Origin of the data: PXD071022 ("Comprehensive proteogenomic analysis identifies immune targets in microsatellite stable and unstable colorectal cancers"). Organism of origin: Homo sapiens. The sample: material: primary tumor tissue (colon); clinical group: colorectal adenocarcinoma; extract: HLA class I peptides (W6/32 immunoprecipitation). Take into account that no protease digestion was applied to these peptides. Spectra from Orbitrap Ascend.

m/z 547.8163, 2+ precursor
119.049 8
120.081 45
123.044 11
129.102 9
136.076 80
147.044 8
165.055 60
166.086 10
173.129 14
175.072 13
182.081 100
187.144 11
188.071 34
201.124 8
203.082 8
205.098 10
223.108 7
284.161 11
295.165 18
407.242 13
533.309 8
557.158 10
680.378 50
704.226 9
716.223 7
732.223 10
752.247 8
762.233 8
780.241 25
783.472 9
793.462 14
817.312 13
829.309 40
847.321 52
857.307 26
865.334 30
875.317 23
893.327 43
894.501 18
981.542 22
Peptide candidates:
* ISTIFKSLW | 99%
Monoisotopic mass: 1093.6172 Da
Precursor error: +0.8 ppm
Backbone bonds with an ion: 6 of 8
Species: Homo sapiens
Order not shown by the fragments: K6-L8
Peaks accounted for: 120.081 = immonium F, 173.129 = a2, 201.124 = b2, 205.098 = y1, 284.161 = b3-H2O, 533.309 = y4, 680.378 = y5, 793.462 = y6, 894.501 = y7, 981.542 = y8